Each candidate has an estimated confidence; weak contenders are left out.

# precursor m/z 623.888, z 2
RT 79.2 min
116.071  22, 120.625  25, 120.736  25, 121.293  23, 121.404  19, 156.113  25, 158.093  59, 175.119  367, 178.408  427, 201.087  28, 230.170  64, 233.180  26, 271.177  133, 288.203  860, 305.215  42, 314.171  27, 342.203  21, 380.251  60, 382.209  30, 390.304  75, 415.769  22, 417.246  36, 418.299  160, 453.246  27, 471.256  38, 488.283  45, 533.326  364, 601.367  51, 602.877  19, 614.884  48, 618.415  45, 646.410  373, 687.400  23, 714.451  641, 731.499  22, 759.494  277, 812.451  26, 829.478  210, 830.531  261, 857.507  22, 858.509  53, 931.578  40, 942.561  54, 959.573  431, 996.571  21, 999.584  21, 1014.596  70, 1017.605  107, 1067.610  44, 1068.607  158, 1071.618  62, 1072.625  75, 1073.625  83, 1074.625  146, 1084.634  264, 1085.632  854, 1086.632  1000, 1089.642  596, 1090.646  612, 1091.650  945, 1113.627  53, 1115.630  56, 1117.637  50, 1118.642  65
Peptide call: [+304.2071]-IDIIAELR, probability 0.99
Mods: a TMTpro tag on the N-terminus | Calculated monoisotopic mass: 1245.7617 Da | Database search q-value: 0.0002 | From protein: rRNA N(6)-adenosine-methyltransferase METTL5 (METTL5, Q9NRN9) | Neutral mass: 1245.761 Da
Ions assigned: 158.093 y1-17; 175.119 y1; 201.087 internal AE; 271.177 y2-17; 288.203 y2; 305.215 tag ion; 314.171 internal IAE; 342.203 internal DII; 390.304 a1; 417.246 y3; 418.299 b1; 471.256 y4-17; 488.283 y4; 533.326 b2; 601.367 y5; 614.884 parent-18(2+); 618.415 a3; 646.410 b3; 714.451 y6; 731.499 a4; 759.494 b4; 812.451 y7-17; 829.478 y7; 830.531 b5; 931.578 a6; 959.573 b6

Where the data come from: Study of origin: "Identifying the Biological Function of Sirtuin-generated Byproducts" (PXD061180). The biological source of the sample is Homo sapiens. The sample: strain: HCT116; material: cell lysate; extract: soluble fraction after 48-58 °C heat gradient; multiplexed treatments: water control, O-acetyl-ADP-ribose, ADP-ribose, nicotinamide, NAD, AMP (1 mM each). Enzymatic digestion was performed using trypsin. Acquisition details: instrument Orbitrap Fusion Lumos, fragmentation HCD.